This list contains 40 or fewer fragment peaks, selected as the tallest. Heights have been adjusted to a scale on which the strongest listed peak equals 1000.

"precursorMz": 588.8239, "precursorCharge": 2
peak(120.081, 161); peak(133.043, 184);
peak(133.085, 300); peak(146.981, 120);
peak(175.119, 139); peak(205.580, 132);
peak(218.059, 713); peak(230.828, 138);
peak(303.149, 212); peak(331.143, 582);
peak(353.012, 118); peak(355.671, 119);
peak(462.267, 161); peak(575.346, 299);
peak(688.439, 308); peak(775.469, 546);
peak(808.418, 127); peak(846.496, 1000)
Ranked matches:
- C[Carbamidomethyl]GIASLLSSLR 99%
Chemical formula: C49H89N15O16S
Theoretical neutral mass: 1175.6332 Da
Explained intensity: 77%
Bond coverage: 7 of 10
From protein: WD_REPEATS_REGION domain-containing protein (tcab-1, Q8WQB4)
Location: 24-34
Protein's organism: Caenorhabditis elegans
Order not shown by the fragments: C1-G2, S8-L10
Matched peaks: 133.043 [a(1)], 175.119 [y(1)], 218.059 [b(2)], 303.149 [a(3)], 331.143 [b(3)], 462.267 [y(4)], 575.346 [y(5)], 688.439 [y(6)], 775.469 [y(7)], 846.496 [y(8)]

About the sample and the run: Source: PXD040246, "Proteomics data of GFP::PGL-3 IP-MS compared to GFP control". The sample was prepared from Caenorhabditis elegans. Recorded for this sample: material: embryos; treatment: heat stress (26 °C); extract: GFP-Trap immunoprecipitation. Protein digestion was performed with trypsin. Spectra were acquired by HCD fragmentation; the instrument was Orbitrap Exploris 480.